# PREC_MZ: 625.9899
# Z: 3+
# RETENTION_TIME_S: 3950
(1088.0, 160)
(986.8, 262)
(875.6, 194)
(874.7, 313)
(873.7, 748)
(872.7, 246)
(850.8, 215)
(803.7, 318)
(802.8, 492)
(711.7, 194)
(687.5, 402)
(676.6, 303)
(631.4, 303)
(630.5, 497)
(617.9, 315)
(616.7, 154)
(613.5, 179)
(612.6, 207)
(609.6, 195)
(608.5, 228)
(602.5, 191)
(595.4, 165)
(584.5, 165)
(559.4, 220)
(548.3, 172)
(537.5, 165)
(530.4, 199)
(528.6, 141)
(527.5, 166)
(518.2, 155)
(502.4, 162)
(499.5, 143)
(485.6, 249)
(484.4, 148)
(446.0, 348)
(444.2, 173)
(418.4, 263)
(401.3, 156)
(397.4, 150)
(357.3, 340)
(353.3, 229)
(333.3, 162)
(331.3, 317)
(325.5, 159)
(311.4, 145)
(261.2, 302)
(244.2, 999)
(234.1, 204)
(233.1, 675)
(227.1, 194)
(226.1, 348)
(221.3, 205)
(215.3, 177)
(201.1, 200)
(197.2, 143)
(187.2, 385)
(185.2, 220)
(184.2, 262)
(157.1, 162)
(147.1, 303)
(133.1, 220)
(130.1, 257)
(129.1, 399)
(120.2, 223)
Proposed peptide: FLDGDQLTLADC(+57.02)GLLPK
Assignment confidence: near certain
Other contenders: none found
Mods: carbamidomethylation on C12 | Molecular formula: C83H134N20O27S | Share of listed intensity explained: 46% | Bond coverage: 11 of 16 | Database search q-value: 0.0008 | Observed mass: 1874.948 Da
Peak identities: 120.2 immonium F; 129.1 y1-18; 147.1 y1; 226.1 y2-18; 233.1 a2; 244.2 y2; 261.2 b2; 357.3 y3; 446.0 b8^2; 502.4 b9^2; 527.5 y5; 530.4 b5-18; 548.3 b5; 595.4 b11^2; 676.6 b6; 687.5 y6; 802.8 y7; 803.7 y7 13C; 873.7 y8; 874.7 y8 13C; 986.8 y9

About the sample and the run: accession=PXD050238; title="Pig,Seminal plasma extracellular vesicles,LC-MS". The sample was prepared from Sus scrofa domesticus. Recorded for this sample: strain: Yorkshire; material: seminal plasma extracellular vesicles; extract: ultracentrifugation-isolated vesicles, urea lysis, FASP trypsin digest. Proteins were digested with trypsin. Instrument: Orbitrap Fusion, HCD. MS2 resolution: low (0.5 m/z tolerance).